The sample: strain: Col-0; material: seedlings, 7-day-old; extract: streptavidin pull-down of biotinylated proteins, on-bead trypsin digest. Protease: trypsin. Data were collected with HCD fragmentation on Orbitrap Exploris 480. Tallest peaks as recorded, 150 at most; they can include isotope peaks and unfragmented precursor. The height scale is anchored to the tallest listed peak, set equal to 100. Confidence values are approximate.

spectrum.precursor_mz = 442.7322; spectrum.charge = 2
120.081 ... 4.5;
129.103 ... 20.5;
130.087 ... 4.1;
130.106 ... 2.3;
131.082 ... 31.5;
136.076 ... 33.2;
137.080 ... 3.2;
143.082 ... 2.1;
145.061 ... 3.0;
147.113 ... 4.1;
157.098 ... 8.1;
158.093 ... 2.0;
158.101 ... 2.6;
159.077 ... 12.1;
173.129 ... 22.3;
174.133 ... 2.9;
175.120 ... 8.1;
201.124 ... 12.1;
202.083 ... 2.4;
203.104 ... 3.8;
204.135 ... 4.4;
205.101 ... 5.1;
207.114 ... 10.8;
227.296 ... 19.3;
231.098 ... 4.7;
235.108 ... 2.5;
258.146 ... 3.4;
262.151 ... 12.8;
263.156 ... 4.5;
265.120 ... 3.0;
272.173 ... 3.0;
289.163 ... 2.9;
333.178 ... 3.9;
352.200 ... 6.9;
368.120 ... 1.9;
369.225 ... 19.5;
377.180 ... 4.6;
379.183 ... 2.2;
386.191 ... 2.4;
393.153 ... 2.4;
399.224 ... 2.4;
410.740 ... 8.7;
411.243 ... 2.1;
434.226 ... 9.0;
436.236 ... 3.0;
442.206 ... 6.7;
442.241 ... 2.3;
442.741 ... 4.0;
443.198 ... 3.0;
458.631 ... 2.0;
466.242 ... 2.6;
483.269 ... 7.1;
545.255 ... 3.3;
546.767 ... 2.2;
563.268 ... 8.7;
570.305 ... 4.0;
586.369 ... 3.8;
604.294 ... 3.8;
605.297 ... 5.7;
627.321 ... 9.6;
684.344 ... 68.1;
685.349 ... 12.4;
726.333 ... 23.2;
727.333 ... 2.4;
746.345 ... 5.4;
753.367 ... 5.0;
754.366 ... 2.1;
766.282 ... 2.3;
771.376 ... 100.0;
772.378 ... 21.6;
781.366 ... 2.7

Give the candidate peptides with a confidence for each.
ISGGSNPPR, near certain, 99%

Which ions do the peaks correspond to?
y1 at 175.120, y2 at 272.173, y3 at 369.225, y4 at 483.269, y5 at 570.305, y6 at 627.321, y7 at 684.344, y8 at 771.376, y8++ at 386.191, b2 at 201.124, b3 at 258.146, y1-NH3 at 158.093, y3-NH3 at 352.200, y4-NH3 at 466.242, y8-H2O at 753.367, a2 at 173.129, prec-NH3++ at 434.226, internal SG at 145.061, internal SN at 202.083, a2 isotope at 174.133, y7 isotope at 685.349, y8-H2O isotope at 754.366, y8 isotope at 772.378

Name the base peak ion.
m/z 771.376 is labelled y8, which refers to the last 8 residues (SGGSNPPR), charge 1+.

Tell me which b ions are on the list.
b2 and b3.

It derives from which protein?
Protein YIP (At3g05280, A0A384K8E3), residues 49 to 57 (not unique: other genes encoding it, 1).